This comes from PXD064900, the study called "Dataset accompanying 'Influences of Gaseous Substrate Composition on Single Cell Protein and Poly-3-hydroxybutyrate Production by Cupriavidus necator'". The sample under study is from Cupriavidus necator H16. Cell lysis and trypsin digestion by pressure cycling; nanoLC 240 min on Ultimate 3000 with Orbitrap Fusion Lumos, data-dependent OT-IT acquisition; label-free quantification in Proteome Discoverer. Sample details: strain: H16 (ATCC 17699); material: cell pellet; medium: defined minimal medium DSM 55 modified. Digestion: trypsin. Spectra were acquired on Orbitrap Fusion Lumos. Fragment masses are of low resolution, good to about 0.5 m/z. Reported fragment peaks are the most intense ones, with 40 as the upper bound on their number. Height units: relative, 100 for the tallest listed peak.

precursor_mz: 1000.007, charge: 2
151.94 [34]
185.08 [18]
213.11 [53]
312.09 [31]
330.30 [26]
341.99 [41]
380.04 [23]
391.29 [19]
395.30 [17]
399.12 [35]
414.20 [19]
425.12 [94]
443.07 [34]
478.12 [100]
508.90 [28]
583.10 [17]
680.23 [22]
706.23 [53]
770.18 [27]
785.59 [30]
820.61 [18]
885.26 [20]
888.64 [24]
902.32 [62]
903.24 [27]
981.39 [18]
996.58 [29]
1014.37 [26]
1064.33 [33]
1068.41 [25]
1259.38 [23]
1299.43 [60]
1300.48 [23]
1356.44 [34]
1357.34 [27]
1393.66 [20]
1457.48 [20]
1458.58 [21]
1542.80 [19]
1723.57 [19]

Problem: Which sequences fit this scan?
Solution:
1. IVETVTGPDGQPVEVSPM(+15.99)K | almost certain, 99%

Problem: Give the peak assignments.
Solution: {"y4": 478.12, "y6": 706.23, "y8": 902.32, "y12": 1299.43, "y13": 1356.44, "y14": 1457.48, "b2": 213.11, "b3": 341.99, "b4": 443.07, "y8-17": 885.26, "b4-18": 425.12, "a2": 185.08, "y8 isotope": 903.24, "y12 isotope": 1300.48, "y13 isotope": 1357.34, "y14 isotope": 1458.58}

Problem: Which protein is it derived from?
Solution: DNA gyrase subunit B (gyrB, Q0KFR6), residues 166 to 184.

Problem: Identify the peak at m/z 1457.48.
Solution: m/z 1457.48: y14, the last 14 residues (TGPDGQPVEVSPMK), charge 1+.